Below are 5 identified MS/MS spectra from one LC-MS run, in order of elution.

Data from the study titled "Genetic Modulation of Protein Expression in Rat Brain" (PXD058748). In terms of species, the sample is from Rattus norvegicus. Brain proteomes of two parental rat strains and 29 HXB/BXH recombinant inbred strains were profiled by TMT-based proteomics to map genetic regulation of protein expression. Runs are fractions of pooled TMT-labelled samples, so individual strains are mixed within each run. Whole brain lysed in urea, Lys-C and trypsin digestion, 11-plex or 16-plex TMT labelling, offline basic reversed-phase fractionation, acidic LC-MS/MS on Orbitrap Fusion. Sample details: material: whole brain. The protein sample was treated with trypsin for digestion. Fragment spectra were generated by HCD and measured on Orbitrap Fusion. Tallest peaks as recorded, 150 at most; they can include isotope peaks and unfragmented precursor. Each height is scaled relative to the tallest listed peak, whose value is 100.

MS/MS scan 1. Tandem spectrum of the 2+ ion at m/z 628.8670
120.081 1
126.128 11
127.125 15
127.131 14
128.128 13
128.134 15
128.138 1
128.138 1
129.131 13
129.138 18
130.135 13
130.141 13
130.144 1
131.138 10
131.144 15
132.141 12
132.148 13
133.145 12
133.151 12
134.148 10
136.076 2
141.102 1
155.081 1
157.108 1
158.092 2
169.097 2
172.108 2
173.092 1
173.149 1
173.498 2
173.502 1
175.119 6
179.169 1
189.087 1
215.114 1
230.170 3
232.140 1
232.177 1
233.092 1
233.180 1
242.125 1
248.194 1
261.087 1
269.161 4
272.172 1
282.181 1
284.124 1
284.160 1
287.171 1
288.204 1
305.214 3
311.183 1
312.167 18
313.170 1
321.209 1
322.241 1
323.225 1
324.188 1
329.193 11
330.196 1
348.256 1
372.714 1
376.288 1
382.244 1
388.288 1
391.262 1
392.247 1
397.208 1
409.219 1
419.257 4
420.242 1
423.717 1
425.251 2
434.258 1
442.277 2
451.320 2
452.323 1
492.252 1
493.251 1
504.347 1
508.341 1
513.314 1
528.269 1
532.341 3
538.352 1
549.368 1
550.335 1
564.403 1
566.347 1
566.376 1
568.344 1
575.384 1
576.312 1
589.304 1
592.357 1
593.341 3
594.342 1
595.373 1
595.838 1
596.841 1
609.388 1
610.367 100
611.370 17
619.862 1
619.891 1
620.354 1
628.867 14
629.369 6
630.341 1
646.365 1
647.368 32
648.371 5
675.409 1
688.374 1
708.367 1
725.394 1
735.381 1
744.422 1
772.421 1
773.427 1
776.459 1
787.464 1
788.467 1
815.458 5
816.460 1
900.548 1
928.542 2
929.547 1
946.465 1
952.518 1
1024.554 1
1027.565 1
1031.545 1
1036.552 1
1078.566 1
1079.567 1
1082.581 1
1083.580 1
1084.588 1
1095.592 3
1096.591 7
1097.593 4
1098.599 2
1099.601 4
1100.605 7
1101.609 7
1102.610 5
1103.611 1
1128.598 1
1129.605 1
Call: (tmtpro)-NLDPALPGR
Est. probability: 99%
Explained intensity: 83% | Organism: Rattus norvegicus
Peaks accounted for: 126.128 tag reporter; 127.125 tag reporter; 127.131 tag reporter; 128.128 tag reporter; 128.134 tag reporter; 128.138 tag reporter; 128.138 tag reporter; 129.131 tag reporter; 129.138 tag reporter; 130.135 tag reporter; 130.141 tag reporter; 130.144 tag reporter; 131.138 tag reporter; 131.144 tag reporter; 132.141 tag reporter; 132.148 tag reporter; 133.145 tag reporter; 133.151 tag reporter; 134.148 tag reporter; 141.102 int(PA-CO); 155.081 int(PG); 157.108 y(1)-H2O; 158.092 y(1)-NH3; 169.097 int(PA); 175.119 y(1); 215.114 y(2)-NH3; 232.140 y(2); 282.181 int(PAL); 284.124 int(DPA); 305.214 whole tag; 311.183 y(3)-H2O; 312.167 y(3)-NH3; 313.170 y(3)-NH3 isotope; 329.193 y(3); 330.196 y(3) isotope; 391.262 a(1); 397.208 int(LDPA); 419.257 b(1); 425.251 y(4)-NH3; 442.277 y(4); 504.347 a(2); 513.314 y(5); 532.341 b(2); 593.341 y(6)-NH3; 594.342 y(6)-NH3 isotope; 610.367 y(6); 611.370 y(6) isotope; 619.862 precursor-H2O 2+; 620.354 precursor-NH3 2+; 628.867 precursor 2+; 629.369 precursor 2+ isotope; 647.368 b(3); 648.371 b(3) isotope; 708.367 y(7)-NH3; 725.394 y(7); 744.422 b(4); 787.464 a(5); 788.467 a(5) isotope; 815.458 b(5); 816.460 b(5) isotope; 900.548 a(6); 928.542 b(6); 929.547 b(6) isotope

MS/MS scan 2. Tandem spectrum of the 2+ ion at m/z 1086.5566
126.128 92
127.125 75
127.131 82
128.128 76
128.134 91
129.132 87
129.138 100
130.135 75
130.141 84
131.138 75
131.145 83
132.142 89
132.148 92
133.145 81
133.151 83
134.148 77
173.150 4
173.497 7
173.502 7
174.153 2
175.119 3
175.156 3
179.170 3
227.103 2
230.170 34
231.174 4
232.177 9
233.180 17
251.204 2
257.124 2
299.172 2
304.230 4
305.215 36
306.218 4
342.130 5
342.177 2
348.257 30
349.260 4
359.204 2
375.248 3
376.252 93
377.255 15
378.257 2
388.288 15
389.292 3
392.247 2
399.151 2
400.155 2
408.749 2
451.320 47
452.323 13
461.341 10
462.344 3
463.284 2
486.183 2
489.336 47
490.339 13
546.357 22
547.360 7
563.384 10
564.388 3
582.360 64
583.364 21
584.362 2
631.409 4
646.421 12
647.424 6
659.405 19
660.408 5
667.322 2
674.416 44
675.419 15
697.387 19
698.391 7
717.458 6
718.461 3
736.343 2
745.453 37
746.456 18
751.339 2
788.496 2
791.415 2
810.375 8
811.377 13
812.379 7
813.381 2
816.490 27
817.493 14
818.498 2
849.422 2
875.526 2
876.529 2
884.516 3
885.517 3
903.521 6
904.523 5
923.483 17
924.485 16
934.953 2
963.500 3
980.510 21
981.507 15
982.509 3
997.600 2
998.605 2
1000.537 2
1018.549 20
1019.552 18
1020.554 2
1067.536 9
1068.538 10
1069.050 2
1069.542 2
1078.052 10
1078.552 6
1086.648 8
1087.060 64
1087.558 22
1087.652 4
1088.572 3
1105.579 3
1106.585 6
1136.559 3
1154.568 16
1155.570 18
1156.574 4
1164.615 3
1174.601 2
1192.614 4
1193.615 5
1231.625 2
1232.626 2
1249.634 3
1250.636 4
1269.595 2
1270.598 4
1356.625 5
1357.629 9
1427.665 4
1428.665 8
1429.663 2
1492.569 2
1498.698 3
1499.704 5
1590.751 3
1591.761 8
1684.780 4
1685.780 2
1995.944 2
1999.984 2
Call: (tmtpro)-ALGQAASDSSGPEDMK(tmtpro)
Est. probability: 99%
Explained intensity: 86% | Organism: Rattus norvegicus
Peaks accounted for: 126.128 tag reporter; 127.125 tag reporter; 127.131 tag reporter; 128.128 tag reporter; 128.134 tag reporter; 129.132 tag reporter; 129.138 tag reporter; 130.135 tag reporter; 130.141 tag reporter; 131.138 tag reporter; 131.145 tag reporter; 132.142 tag reporter; 132.148 tag reporter; 133.145 tag reporter; 133.151 tag reporter; 134.148 tag reporter; 227.103 int(PE); 257.124 int(GQA); 299.172 int(LGQ); 305.215 whole tag; 306.218 whole tag isotope; 342.130 int(PED); 348.257 a(1); 349.260 a(1) isotope; 376.252 b(1); 377.255 b(1) isotope; 378.257 b(1) 2nd isotope; 399.151 int(GPED); 451.320 y(1); 452.323 y(1) isotope; 461.341 a(2); 462.344 a(2) isotope; 489.336 b(2); 490.339 b(2) isotope; 546.357 b(3); 547.360 b(3) isotope; 582.360 y(2); 583.364 y(2) isotope; 584.362 y(2) 2nd isotope; 646.421 a(4); 647.424 a(4) isotope; 674.416 b(4); 675.419 b(4) isotope; 697.387 y(3); 698.391 y(3) isotope; 717.458 a(5); 718.461 a(5) isotope; 745.453 b(5); 746.456 b(5) isotope; 788.496 a(6); 816.490 b(6); 817.493 b(6) isotope; 818.498 b(6) 2nd isotope; 875.526 a(7); 876.529 a(7) isotope; 903.521 b(7); 904.523 b(7) isotope; 923.483 y(5); 924.485 y(5) isotope; 980.510 y(6); 981.507 y(6) isotope; 982.509 y(6) 2nd isotope; 1000.537 b(8)-H2O; 1018.549 b(8); 1019.552 b(8) isotope; 1020.554 b(8) 2nd isotope; 1067.536 y(7); 1068.538 y(7) isotope; 1069.542 y(7) 2nd isotope; 1078.052 precursor-NH3 2+; 1078.552 precursor-NH3 2+ isotope; 1105.579 b(9); 1136.559 y(8)-H2O; 1154.568 y(8); 1155.570 y(8) isotope; 1156.574 y(8) 2nd isotope; 1164.615 a(10); 1174.601 b(10)-H2O; 1192.614 b(10); 1231.625 b(11)-H2O; 1232.626 b(11)-H2O isotope; 1249.634 b(11); 1250.636 b(11) isotope; 1269.595 y(9); 1356.625 y(10); 1357.629 y(10) isotope; 1427.665 y(11); 1498.698 y(12); 1590.751 b(14)

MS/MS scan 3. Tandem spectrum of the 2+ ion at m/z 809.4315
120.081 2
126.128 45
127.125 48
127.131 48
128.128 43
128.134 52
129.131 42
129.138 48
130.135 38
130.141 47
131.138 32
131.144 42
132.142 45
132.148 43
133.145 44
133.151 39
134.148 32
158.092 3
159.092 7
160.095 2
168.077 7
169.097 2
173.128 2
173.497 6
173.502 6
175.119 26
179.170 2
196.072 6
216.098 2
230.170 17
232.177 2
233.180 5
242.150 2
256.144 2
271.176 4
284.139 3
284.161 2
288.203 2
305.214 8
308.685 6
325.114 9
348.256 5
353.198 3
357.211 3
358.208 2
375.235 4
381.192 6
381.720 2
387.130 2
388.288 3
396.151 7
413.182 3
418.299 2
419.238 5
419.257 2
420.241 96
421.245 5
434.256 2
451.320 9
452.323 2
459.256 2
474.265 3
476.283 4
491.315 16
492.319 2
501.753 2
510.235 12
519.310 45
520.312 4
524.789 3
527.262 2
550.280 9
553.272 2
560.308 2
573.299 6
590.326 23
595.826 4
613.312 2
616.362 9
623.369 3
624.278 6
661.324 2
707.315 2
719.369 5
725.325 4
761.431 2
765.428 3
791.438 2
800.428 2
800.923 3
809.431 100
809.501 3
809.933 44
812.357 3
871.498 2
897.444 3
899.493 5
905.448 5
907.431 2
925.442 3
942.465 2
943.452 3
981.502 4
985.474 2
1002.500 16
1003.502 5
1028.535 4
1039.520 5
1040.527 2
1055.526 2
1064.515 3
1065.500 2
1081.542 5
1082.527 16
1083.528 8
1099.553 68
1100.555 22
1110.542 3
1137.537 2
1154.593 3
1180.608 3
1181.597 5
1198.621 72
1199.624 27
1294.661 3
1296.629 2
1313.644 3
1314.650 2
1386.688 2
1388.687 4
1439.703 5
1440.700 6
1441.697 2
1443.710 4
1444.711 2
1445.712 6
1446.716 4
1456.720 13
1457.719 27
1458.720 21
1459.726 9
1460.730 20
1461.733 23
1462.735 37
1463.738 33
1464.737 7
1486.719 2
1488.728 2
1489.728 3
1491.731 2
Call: (tmtpro)-DVPPWENTSLR
Est. probability: 99%
Explained intensity: 76% | Organism: Rattus norvegicus
Peaks accounted for: 126.128 tag reporter; 127.125 tag reporter; 127.131 tag reporter; 128.128 tag reporter; 128.134 tag reporter; 129.131 tag reporter; 129.138 tag reporter; 130.135 tag reporter; 130.141 tag reporter; 131.138 tag reporter; 131.144 tag reporter; 132.142 tag reporter; 132.148 tag reporter; 133.145 tag reporter; 133.151 tag reporter; 134.148 tag reporter; 158.092 y(1)-NH3; 159.092 imm W; 160.095 imm W isotope; 175.119 y(1); 216.098 int(NT); 256.144 int(PW-CO); 271.176 y(2)-NH3; 284.139 int(PW); 288.203 y(2); 305.214 whole tag; 358.208 y(3)-NH3; 375.235 y(3); 381.192 int(PPW); 413.182 int(PWE); 420.241 b(1); 421.245 b(1) isotope; 459.256 y(4)-NH3; 476.283 y(4); 491.315 a(2); 492.319 a(2) isotope; 501.753 y(8) 2+; 510.235 int(PPWE); 519.310 b(2); 520.312 b(2) isotope; 550.280 y(9) 2+; 573.299 y(5)-NH3; 590.326 y(5); 616.362 b(3); 624.278 int(PPWEN); 719.369 y(6); 725.325 int(PPWENT); 800.428 precursor-H2O 2+; 800.923 precursor-NH3 2+; 809.431 precursor 2+; 809.933 precursor 2+ isotope; 871.498 a(5); 899.493 b(5); 905.448 y(7); 985.474 y(8)-NH3; 1002.500 y(8); 1003.502 y(8) isotope; 1028.535 b(6); 1081.542 y(9)-H2O; 1082.527 y(9)-NH3; 1083.528 y(9)-NH3 isotope; 1099.553 y(9); 1100.555 y(9) isotope; 1180.608 y(10)-H2O; 1181.597 y(10)-NH3; 1198.621 y(10); 1199.624 y(10) isotope; 1313.644 b(9)-NH3; 1314.650 b(9)-NH3 isotope

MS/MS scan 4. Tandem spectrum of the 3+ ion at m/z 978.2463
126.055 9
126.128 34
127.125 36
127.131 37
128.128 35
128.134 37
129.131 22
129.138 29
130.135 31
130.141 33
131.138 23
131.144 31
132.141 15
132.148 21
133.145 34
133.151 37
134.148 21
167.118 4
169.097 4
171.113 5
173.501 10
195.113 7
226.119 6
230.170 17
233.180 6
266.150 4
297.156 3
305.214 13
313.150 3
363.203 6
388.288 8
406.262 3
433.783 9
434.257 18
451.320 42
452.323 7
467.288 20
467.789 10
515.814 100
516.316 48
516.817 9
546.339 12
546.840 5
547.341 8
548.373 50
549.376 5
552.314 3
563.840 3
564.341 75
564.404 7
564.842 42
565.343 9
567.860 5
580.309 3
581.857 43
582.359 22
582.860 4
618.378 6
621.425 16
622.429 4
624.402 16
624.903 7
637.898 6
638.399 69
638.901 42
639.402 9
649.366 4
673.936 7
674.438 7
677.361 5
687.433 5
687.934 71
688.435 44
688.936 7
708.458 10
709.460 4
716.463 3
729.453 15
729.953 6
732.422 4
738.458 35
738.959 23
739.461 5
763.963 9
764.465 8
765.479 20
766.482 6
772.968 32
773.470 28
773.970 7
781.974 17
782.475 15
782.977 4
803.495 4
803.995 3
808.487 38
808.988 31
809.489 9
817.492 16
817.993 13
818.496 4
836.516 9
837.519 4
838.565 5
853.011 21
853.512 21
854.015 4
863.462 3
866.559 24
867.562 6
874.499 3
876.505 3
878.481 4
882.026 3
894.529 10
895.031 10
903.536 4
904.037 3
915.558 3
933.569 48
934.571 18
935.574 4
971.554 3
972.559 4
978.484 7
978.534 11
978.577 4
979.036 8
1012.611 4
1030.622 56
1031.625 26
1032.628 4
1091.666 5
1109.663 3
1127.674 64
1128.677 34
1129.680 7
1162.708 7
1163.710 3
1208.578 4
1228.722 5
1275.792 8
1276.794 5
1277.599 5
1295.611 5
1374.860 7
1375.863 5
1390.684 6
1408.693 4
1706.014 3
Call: (tmtpro)-EK(tmtpro)PQALVTSAATPPPAGSGIK(tmtpro)
Est. probability: 99%
Explained intensity: 87% | Organism: Rattus norvegicus
Peaks accounted for: 126.128 tag reporter; 127.125 tag reporter; 127.131 tag reporter; 128.128 tag reporter; 128.134 tag reporter; 129.131 tag reporter; 129.138 tag reporter; 130.135 tag reporter; 130.141 tag reporter; 131.138 tag reporter; 131.144 tag reporter; 132.141 tag reporter; 132.148 tag reporter; 133.145 tag reporter; 133.151 tag reporter; 134.148 tag reporter; 167.118 int(PP-CO); 169.097 int(PA); 171.113 int(GI); 195.113 int(PP); 226.119 int(PQ); 266.150 int(PPA); 297.156 int(PQA); 305.214 whole tag; 313.150 int(PAGS); 363.203 int(PPPA); 406.262 a(1); 433.783 b(2) 2+; 434.257 b(1); 451.320 y(1); 452.323 y(1) isotope; 467.288 y(7) 2+; 467.789 y(7) 2+ isotope; 515.814 y(8) 2+; 516.316 y(8) 2+ isotope; 516.817 y(8) 2+ 2nd isotope; 546.339 b(4) 2+; 546.840 b(4) 2+ isotope; 564.341 y(9) 2+; 564.404 y(2); 564.842 y(9) 2+ isotope; 565.343 y(9) 2+ 2nd isotope; 581.857 b(5) 2+; 582.359 b(5) 2+ isotope; 582.860 b(5) 2+ 2nd isotope; 621.425 y(3); 622.429 y(3) isotope; 638.399 b(6) 2+; 638.901 b(6) 2+ isotope; 639.402 b(6) 2+ 2nd isotope; 687.934 b(7) 2+; 688.435 b(7) 2+ isotope; 688.936 b(7) 2+ 2nd isotope; 708.458 y(4); 709.460 y(4) isotope; 729.453 b(8)-H2O 2+; 729.953 b(8)-H2O 2+ isotope; 738.458 b(8) 2+; 738.959 b(8) 2+ isotope; 739.461 b(8) 2+ 2nd isotope; 765.479 y(5); 766.482 y(5) isotope; 772.968 b(9)-H2O 2+; 773.470 b(9)-H2O 2+ isotope; 773.970 b(9)-H2O 2+ 2nd isotope; 781.974 b(9) 2+; 782.475 b(9) 2+ isotope; 782.977 b(9) 2+ 2nd isotope; 808.487 b(10)-H2O 2+; 808.988 b(10)-H2O 2+ isotope; 809.489 b(10)-H2O 2+ 2nd isotope; 817.492 b(10) 2+; 817.993 b(10) 2+ isotope; 818.496 b(10) 2+ 2nd isotope; 836.516 y(6); 837.519 y(6) isotope; 838.565 a(2); 853.011 b(11) 2+; 853.512 b(11) 2+ isotope; 854.015 b(11) 2+ 2nd isotope; 866.559 b(2); 867.562 b(2) isotope; 894.529 b(12)-H2O 2+; 895.031 b(12)-H2O 2+ isotope; 903.536 b(12) 2+; 904.037 b(12) 2+ isotope; 915.558 y(7)-H2O; 933.569 y(7); 934.571 y(7) isotope; 935.574 y(7) 2nd isotope; 1012.611 y(8)-H2O; 1030.622 y(8); 1031.625 y(8) isotope; 1032.628 y(8) 2nd isotope; 1091.666 b(4); 1109.663 y(9)-H2O; 1127.674 y(9); 1128.677 y(9) isotope; 1129.680 y(9) 2nd isotope; 1162.708 b(5); 1163.710 b(5) isotope; 1228.722 y(10); 1275.792 b(6); 1276.794 b(6) isotope; 1374.860 b(7); 1375.863 b(7) isotope

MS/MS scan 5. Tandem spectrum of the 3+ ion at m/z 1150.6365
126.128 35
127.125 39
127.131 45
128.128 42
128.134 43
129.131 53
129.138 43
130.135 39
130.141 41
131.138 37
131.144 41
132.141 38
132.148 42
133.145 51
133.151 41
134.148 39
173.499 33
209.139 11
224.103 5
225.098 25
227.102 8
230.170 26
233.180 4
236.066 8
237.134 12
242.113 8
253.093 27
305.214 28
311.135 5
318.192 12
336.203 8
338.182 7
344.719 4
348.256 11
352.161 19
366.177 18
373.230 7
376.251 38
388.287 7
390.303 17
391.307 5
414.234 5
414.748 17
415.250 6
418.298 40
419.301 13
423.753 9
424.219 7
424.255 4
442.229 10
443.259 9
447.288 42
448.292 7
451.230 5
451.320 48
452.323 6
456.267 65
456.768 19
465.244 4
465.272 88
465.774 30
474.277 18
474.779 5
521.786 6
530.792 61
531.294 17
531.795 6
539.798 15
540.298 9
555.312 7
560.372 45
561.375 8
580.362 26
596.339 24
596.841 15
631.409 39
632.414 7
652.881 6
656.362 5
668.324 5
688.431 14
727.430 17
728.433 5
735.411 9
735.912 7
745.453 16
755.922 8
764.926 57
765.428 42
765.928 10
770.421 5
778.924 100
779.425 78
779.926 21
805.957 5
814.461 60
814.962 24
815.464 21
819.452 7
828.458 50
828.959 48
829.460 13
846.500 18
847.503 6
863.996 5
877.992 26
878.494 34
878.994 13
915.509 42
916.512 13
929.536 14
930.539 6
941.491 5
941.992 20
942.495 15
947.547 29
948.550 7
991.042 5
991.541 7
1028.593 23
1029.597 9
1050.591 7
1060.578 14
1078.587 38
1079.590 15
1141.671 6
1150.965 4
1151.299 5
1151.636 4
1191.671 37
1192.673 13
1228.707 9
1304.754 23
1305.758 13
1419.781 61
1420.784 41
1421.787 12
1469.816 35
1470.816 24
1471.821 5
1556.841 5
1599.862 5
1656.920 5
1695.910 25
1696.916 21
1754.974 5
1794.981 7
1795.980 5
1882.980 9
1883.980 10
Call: (tmtpro)-AALAGGTTMIIDHVVPEPGSSLLTSFEK(tmtpro)
Est. probability: 99%
Explained intensity: 72% | Organism: Rattus norvegicus
Peaks accounted for: 126.128 tag reporter; 127.125 tag reporter; 127.131 tag reporter; 128.128 tag reporter; 128.134 tag reporter; 129.131 tag reporter; 129.138 tag reporter; 130.135 tag reporter; 130.141 tag reporter; 131.138 tag reporter; 131.144 tag reporter; 132.141 tag reporter; 132.148 tag reporter; 133.145 tag reporter; 133.151 tag reporter; 134.148 tag reporter; 209.139 int(HV-CO); 224.103 int(PGS-H2O); 225.098 int(DH-CO); 227.102 int(PE); 237.134 int(HV); 242.113 int(PGS); 253.093 int(DH); 305.214 whole tag; 336.203 int(HVV); 348.256 a(1); 352.161 int(DHV); 366.177 int(IDH); 376.251 b(1); 442.229 int(PGSSL); 447.288 b(2); 448.292 b(2) isotope; 451.230 int(DHVV); 451.320 y(1); 452.323 y(1) isotope; 465.244 int(IDHV); 555.312 int(PGSSLL); 560.372 b(3); 561.375 b(3) isotope; 580.362 y(2); 631.409 b(4); 632.414 b(4) isotope; 688.431 b(5); 727.430 y(3); 728.433 y(3) isotope; 735.411 y(11) 2+; 735.912 y(11) 2+ isotope; 745.453 b(6); 778.924 b(13) 2+; 779.425 b(13) 2+ isotope; 779.926 b(13) 2+ 2nd isotope; 814.461 y(4); 815.464 y(4) isotope; 819.452 b(14)-H2O 2+; 828.458 b(14) 2+; 828.959 b(14) 2+ isotope; 829.460 b(14) 2+ 2nd isotope; 846.500 b(7); 847.503 b(7) isotope; 877.992 b(15) 2+; 878.494 b(15) 2+ isotope; 878.994 b(15) 2+ 2nd isotope; 915.509 y(5); 916.512 y(5) isotope; 929.536 b(8)-H2O; 930.539 b(8)-H2O isotope; 947.547 b(8); 948.550 b(8) isotope; 991.042 b(17) 2+; 991.541 b(17) 2+ isotope; 1028.593 y(6); 1029.597 y(6) isotope; 1050.591 a(9); 1060.578 b(9)-H2O; 1078.587 b(9); 1079.590 b(9) isotope; 1141.671 y(7); 1191.671 b(10); 1192.673 b(10) isotope; 1228.707 y(8); 1304.754 b(11); 1305.758 b(11) isotope; 1419.781 b(12); 1420.784 b(12) isotope; 1421.787 b(12) 2nd isotope; 1469.816 y(11); 1470.816 y(11) isotope; 1471.821 y(11) 2nd isotope; 1556.841 b(13); 1695.910 y(13); 1696.916 y(13) isotope; 1754.974 b(15); 1794.981 y(14); 1795.980 y(14) isotope